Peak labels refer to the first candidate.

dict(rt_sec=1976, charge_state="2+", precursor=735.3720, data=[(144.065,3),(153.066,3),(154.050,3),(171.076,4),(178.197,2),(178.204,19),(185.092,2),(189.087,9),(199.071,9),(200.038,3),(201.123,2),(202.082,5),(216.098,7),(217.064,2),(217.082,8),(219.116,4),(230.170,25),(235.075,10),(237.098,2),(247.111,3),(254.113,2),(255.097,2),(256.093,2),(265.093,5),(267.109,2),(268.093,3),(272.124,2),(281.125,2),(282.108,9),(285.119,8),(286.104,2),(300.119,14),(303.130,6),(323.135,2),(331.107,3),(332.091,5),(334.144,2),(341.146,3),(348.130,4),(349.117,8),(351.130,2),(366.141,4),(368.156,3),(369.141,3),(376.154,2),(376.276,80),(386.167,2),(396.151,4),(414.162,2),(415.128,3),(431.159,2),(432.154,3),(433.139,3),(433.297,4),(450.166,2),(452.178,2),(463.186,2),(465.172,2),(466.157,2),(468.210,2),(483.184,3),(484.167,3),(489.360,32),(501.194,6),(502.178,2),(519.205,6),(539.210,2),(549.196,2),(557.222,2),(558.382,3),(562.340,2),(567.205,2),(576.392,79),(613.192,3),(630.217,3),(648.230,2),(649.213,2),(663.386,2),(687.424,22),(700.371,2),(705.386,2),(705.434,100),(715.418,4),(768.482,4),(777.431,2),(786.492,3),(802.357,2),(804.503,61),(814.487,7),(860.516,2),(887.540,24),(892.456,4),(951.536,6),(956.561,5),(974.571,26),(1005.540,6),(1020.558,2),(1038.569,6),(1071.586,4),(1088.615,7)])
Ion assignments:
| m/z | ion |
|---|---|
| 376.28 | y1 |
| 489.36 | y2 |
| 576.39 | y3 |
| 705.43 | y4 |
| 804.50 | y5 |
| 951.54 | y6 |
| 1038.57 | y7 |
| 217.08 | b2 |
| 519.21 | b5 |
| 558.38 | y3-H2O |
| 687.42 | y4-H2O |
| 786.49 | y5-H2O |
| 887.54 | y6-CH4SO |
| 974.57 | y7-CH4SO |
| 1020.56 | y7-H2O |
| 1088.62 | y8-CH4SO |
| 199.07 | b2-H2O |
| 300.12 | b3-H2O |
| 414.16 | b4-H2O |
| 501.19 | b5-H2O |
| 502.18 | b5-NH3 |
| 648.23 | b6-H2O |
| 649.21 | b6-NH3 |
| 189.09 | a2 |
| 201.12 | int(SI) |
| 202.08 | int(NS) |
| 216.10 | int(TN) |
| 217.06 | int(SM(ox)-H2O) |
| 219.12 | int(M(ox)V-CO) |
| 235.08 | int(SM(ox)) |
| 247.11 | int(M(ox)V) |
| 285.12 | int(TNS-H2O) |
| 303.13 | int(TNS) |
| 331.11 | int(NSM(ox)-H2O) |
| 334.14 | int(SM(ox)V) |
| 349.12 | int(NSM(ox)) |
| 376.15 | int(M(ox)VE) |
| 450.17 | int(TNSM(ox)) |
| 463.19 | int(SM(ox)VE) |
| 230.17 | cleaved tag |
Top hit: DTTNSM(ox)VESIK(tmt) - very strong, 99%
Chemical formula: C57[13C]4H105N14[15N]O24S
Calculated monoisotopic mass: 1468.7282 Da
Precursor error: +0.8 ppm
Intensity explained: 76%
Bonds covered: 8 of 10
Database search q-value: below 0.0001
Source protein: Oxysterol-binding protein-related protein 9 (Osbpl9, A2A8Z1)
Protein positions: 161-171
Organism: Mus musculus
Observed mass: 1468.729 Da

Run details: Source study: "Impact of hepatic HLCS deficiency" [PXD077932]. This sample is of Mus musculus origin. Recorded for this sample: run type: fraction series; material: liver; genotype: Hlcs floxed; time: 24 h fasted; tmt mix: eGFP-injected control and iCre-injected Hlcs liver knockout; fraction: 3. Proteins were proteolysed with trypsin. The peptide ions were fragmented by HCD; the mass spectrometer was Orbitrap Fusion Lumos.